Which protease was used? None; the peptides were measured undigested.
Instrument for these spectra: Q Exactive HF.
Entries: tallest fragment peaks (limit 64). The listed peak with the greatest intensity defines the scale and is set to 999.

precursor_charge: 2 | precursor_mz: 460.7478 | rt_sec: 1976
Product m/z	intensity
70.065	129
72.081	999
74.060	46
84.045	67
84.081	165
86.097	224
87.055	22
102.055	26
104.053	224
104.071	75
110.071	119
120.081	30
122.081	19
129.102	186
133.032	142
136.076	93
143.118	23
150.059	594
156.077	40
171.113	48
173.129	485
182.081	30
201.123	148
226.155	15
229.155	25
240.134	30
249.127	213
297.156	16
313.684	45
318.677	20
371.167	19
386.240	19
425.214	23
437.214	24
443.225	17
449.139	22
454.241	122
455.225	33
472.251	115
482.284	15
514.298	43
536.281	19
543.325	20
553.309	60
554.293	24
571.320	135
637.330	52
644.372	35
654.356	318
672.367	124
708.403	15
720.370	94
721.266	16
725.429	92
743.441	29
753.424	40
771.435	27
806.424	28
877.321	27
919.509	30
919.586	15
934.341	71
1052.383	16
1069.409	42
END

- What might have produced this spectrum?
  1. SIKGQGTVM [0.99]

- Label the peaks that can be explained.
  - 72.081: immonium V
- 74.060: immonium T
- 84.045: immonium Q-NH3
- 84.081: immonium K-NH3
- 86.097: immonium L/I
- 104.053: immonium M
- 150.059: y1
- 173.129: a2
- 201.123: b2
- 249.127: y2
- 386.240: b4
- 514.298: b5
- 543.325: a6
- 553.309: b6-H2O
- 554.293: b6-NH3
- 571.320: b6
- 644.372: a7
- 654.356: b7-H2O
- 672.367: b7
- 720.370: y7
- 743.441: a8
- 753.424: b8-H2O
- 771.435: b8